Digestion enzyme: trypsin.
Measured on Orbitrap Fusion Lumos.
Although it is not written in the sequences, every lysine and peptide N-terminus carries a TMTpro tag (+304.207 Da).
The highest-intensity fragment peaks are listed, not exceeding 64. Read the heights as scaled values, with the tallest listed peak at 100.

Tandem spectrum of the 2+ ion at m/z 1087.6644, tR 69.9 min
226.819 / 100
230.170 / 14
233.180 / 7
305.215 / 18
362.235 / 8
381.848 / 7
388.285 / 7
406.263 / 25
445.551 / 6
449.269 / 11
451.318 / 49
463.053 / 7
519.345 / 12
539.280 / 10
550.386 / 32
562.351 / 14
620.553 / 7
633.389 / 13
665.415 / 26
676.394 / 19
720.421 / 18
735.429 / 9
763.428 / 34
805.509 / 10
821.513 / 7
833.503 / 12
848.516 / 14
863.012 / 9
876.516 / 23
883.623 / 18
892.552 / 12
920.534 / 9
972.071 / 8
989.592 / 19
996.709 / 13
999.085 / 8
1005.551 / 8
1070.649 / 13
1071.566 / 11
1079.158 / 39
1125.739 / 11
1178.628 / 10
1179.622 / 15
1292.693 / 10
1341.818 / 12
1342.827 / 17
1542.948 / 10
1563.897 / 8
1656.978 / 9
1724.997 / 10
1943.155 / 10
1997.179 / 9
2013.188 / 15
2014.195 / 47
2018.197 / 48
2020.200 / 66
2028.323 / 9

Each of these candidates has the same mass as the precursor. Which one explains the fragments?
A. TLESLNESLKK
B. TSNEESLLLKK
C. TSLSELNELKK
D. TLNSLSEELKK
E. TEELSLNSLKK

TLNSLSEELKK, candidate D. Looking at matched b and y ions, we get 8 for A, 5 for B, 6 for C, 12 for D and 5 for E.

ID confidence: 99%
Annotation:
451.32 y1
883.62 y2
996.71 y3
1125.74 y4
1341.82 y6
406.26 b1
519.35 b2
633.39 b3
720.42 b4
833.50 b5
920.53 b6
1178.63 b8
876.52 y10-NH3++
805.51 a5
1079.16 precursor-NH3++
305.22 cleaved tag
1179.62 b8 isotope
1342.83 y6 isotope